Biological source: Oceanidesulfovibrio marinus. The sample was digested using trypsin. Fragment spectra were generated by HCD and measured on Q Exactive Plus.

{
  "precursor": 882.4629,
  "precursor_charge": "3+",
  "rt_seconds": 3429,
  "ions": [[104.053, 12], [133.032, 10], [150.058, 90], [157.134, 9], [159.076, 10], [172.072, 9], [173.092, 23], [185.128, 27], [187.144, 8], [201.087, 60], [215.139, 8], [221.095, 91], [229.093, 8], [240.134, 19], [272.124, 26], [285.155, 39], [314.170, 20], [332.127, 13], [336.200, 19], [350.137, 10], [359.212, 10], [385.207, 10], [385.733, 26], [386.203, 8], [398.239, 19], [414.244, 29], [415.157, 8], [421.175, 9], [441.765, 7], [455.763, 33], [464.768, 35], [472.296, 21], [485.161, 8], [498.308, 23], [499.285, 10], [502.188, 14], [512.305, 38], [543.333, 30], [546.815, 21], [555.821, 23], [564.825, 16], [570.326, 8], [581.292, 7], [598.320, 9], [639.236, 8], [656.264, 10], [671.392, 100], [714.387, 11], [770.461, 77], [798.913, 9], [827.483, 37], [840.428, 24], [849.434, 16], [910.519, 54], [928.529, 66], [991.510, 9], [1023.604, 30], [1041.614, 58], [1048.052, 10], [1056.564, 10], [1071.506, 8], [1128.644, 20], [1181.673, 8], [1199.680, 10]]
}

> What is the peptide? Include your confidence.
(+229.16)-EIAQVGTISANNDATIGNIIAEAM [99%]

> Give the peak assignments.
  671.392 b4
  221.095 y2
  150.058 y1
  770.461 b5
  928.529 b7
  201.087 AE internal
  1041.614 b8
  910.519 b7-H2O
  285.155 QVG internal
  827.483 b6
  543.333 b3
  1023.604 b8-H2O
  185.128 IA internal
  272.124 AEA internal
  173.092 AT internal
  472.296 b2
  1128.644 b9
  314.170 IAE internal
  398.239 IGNI internal
  332.127 y3-H2O
  104.053 immonium M
  350.137 y3
  1199.680 b10
  159.076 GT internal
  385.207 IAEA internal
  359.212 b1
  172.072 GN internal
  421.175 y4
  157.134 IA-CO internal
  1181.673 b10-H2O
  215.139 TI internal
  229.093 NN internal
  386.203 QVGT internal
  187.144 TI-CO internal
  415.157 ANND internal

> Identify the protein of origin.
Chaperonin GroEL (groL, A0A6P1ZMB9), residues 142 to 165.

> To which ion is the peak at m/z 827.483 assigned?
You are looking at b6 at m/z 827.483, which corresponds to the first 6 residues (EIAQVG), charge 1+.